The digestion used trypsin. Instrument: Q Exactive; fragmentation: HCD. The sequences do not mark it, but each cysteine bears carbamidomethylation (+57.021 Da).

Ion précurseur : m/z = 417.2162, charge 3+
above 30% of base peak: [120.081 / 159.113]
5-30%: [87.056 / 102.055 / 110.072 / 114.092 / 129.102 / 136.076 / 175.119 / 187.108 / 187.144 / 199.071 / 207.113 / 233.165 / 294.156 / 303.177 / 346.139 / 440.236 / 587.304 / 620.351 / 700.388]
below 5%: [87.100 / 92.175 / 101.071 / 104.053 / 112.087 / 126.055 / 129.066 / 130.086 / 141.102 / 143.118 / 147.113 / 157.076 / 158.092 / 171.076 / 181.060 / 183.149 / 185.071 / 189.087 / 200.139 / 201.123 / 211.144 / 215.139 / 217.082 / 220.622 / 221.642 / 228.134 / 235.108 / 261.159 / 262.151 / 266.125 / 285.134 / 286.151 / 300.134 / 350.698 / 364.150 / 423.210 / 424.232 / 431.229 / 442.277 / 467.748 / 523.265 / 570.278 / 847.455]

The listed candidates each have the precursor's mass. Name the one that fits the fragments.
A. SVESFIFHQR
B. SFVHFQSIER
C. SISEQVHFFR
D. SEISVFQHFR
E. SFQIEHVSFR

A fits best. Match counts for b and y ions: 12 for A, 2 for B, 2 for C, 4 for D and 2 for E.

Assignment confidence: 0.99
Explained peaks: 101.07 -> imm. Q; 102.06 -> imm. E; 110.07 -> imm. H; 112.09 -> imm. R-NH3; 120.08 -> imm. F; 158.09 -> y1-NH3; 159.11 -> a2; 175.12 -> y1; 187.11 -> b2; 189.09 -> int ES-CO; 199.07 -> int ES-H2O; 207.11 -> int SF-CO; 217.08 -> int ES; 220.62 -> y3²⁺; 233.17 -> int FI-CO; 235.11 -> int SF; 261.16 -> int FI; 266.13 -> int HQ; 285.13 -> int FH; 286.15 -> y2-NH3; 294.16 -> y4²⁺; 303.18 -> y2; 346.14 -> int ESF-H2O; 350.70 -> y5²⁺; 364.15 -> int ESF; 423.21 -> y3-NH3; 424.23 -> y6²⁺; 440.24 -> y3; 467.75 -> y7²⁺; 523.27 -> y8-H2O²⁺; 570.28 -> y4-NH3; 587.30 -> y4; 700.39 -> y5; 847.46 -> y6